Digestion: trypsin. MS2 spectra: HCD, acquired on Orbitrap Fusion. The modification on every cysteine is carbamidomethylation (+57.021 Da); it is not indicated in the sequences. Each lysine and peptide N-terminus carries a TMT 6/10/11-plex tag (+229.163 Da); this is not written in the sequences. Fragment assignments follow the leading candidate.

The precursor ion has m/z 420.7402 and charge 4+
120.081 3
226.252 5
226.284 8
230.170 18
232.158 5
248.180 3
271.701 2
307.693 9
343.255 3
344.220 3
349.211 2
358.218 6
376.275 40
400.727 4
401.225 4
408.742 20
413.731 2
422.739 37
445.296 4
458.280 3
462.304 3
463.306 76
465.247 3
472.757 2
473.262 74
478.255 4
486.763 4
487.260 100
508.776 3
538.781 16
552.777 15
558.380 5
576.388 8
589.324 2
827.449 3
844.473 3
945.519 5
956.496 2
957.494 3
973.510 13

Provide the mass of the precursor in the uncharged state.
Using (m/z − 1.00728) × 4, the mass is 1678.932 Da.

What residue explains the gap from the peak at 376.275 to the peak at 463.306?
Peak-to-peak difference 87.031; matches serine (S), residue mass 87.032.

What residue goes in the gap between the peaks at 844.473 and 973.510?
They sit 129.037 apart, and that matches glutamate (E) (residue mass 129.043).

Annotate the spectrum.
* 230.170 = intact tag
* 232.158 = y2^2
* 307.693 = b3^2
* 343.255 = b1
* 349.211 = b4-H2O^2
* 358.218 = b4^2
* 376.275 = y1
* 413.731 = b5-H2O^2
* 422.739 = b5^2
* 445.296 = y2-H2O
* 463.306 = y2
* 478.255 = b6-H2O^2
* 487.260 = b6^2
* 552.777 = b7^2
* 558.380 = y3-H2O
* 576.388 = y3
* 827.449 = b5-NH3
* 844.473 = b5
* 945.519 = a6
* 956.496 = b6-NH3
* 957.494 = b6-NH3+i
* 973.510 = b6

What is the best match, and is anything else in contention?
LRDTEEMLSK
How sure: 99%

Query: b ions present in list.
b1, b3, b4, b5, b6 and b7.

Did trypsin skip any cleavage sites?
1 found, after R2.